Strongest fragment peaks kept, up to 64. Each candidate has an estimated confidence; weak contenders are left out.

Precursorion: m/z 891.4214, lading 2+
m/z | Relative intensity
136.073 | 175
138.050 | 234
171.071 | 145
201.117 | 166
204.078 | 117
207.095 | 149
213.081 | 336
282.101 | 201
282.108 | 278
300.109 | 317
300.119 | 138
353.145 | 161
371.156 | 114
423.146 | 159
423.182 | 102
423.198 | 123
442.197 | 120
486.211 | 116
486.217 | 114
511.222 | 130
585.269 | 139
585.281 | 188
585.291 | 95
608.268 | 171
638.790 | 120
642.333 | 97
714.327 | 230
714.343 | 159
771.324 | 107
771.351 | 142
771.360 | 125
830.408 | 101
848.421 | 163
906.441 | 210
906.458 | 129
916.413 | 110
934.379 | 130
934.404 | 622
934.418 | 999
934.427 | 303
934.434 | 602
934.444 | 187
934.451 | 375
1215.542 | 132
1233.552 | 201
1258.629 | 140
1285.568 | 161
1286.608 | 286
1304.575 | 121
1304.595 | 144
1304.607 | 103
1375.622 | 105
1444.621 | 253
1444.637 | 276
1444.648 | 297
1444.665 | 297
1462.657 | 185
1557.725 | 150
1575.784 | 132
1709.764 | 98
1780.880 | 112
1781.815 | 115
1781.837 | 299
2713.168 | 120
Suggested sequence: YQGHVEGYPDSAASLST
Certainty: 0.99
Modified residues: none
Error: +21.2 ppm
Share of listed intensity explained: 37%
Bonds covered: 10 of 16
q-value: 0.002
Protein: Disintegrin and metalloproteinase domain-containing protein 8 (ADAM8, P78325)
Protein's organism: Homo sapiens
Precursor neutral mass: 1780.828 Da
Residues whose order the peaks leave open: Y1-H4, P9-S11, S16-T17
Identified fragments: 136.07 -> imm(Y), 207.10 -> y2, 282.11 -> internal-PDS-18, 300.12 -> internal-PDS, 371.16 -> internal-PDSA, 423.20 -> internal-GHVE, 442.20 -> internal-PDSAA, 486.21 -> b4, 585.28 -> b5, 608.27 -> b11-18^2, 714.33 -> b6, 771.35 -> b7, 830.41 -> y9-18, 848.42 -> y9, 916.41 -> b8-18, 934.40 -> b8, 1215.54 -> b11-18, 1233.55 -> b11, 1286.61 -> b12-18, 1304.58 -> b12, 1375.62 -> b13, 1444.62 -> b14-18, 1462.66 -> b14, 1557.73 -> b15-18, 1575.78 -> b15, 1781.82 -> precursor

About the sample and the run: Sample organism: Homo sapiens. Sample conditions: run type: fraction series; strain: IHW09061; material: HLA-homozygous B lymphoblastoid cells; medium: RPMI with 15% fetal bovine serum and sodium pyruvate; extract: HLA-DQ-bound peptides (SPVL3 antibody affinity eluate); fraction: RP-HPLC fraction 19. No protease was added before measurement. The instrument used was TripleTOF 5600.